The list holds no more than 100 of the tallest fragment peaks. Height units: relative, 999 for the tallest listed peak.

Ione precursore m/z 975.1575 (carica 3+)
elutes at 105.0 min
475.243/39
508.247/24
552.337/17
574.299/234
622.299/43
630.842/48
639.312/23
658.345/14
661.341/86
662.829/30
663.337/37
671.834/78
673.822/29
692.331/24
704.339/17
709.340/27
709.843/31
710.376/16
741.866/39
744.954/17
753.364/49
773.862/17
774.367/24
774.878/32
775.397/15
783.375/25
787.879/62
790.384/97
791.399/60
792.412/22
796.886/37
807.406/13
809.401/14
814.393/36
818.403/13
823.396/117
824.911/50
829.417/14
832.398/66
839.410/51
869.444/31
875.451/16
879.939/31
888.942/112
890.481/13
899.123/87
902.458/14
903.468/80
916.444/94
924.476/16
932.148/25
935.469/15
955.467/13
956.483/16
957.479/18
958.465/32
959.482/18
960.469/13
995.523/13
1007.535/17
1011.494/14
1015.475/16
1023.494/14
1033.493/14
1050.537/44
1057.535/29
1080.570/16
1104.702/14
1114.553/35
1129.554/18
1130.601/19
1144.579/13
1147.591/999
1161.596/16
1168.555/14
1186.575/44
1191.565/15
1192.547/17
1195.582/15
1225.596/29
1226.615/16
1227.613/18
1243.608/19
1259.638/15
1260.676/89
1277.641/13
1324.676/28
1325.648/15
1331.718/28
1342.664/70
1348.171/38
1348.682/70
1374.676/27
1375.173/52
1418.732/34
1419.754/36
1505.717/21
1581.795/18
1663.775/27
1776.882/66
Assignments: y3 at 475.243, y4 at 574.299, y5 at 661.341, y6 at 790.384, y7 at 903.468, y8 at 1050.537, y9 at 1147.591, y10 at 1260.676, y10²⁺ at 630.842, y11 at 1331.718, y12 at 1418.732, y13 at 1581.795, y13²⁺ at 791.399, y15²⁺ at 869.444, y20²⁺ at 1161.596, y23²⁺ at 1348.171, y23³⁺ at 899.123, y24³⁺ at 932.148, b9 at 1057.535, b10 at 1186.575, b11 at 1243.608, b11²⁺ at 622.299, b12 at 1342.664, b12²⁺ at 671.834, b13 at 1505.717, b13²⁺ at 753.364, b14²⁺ at 796.886, b15 at 1663.775, b15²⁺ at 832.398, b16 at 1776.882, b16²⁺ at 888.942, b24²⁺ at 1375.173, y8-NH3 at 1033.493, b10-H2O at 1168.555, b11-H2O at 1225.596, b12-H2O at 1324.676, b12-NH3 at 1325.648, b12-H2O²⁺ at 662.829, b14-H2O²⁺ at 787.879, b15-H2O²⁺ at 823.396, b16-H2O²⁺ at 879.939, b12-H2O²⁺ 13C at 663.337, y23²⁺ 13C at 1348.682
Suggested sequence: Q(+0.98)VPFEGRELEGVYSALPFLQ(+0.98)SVYHR
Probability: 0.60
Also possible: something else, 0.40
Measured neutral mass: 2922.451 Da

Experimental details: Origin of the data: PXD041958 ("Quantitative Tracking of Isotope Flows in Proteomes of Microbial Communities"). Recorded for this sample: organism: acid mine drainage microbial community; material: biofilm; time: time point 0; setting: laboratory bioreactor, 40 °C, aerobic. The proteins were cleaved with trypsin. Setup: LTQ Orbitrap Velos, CID.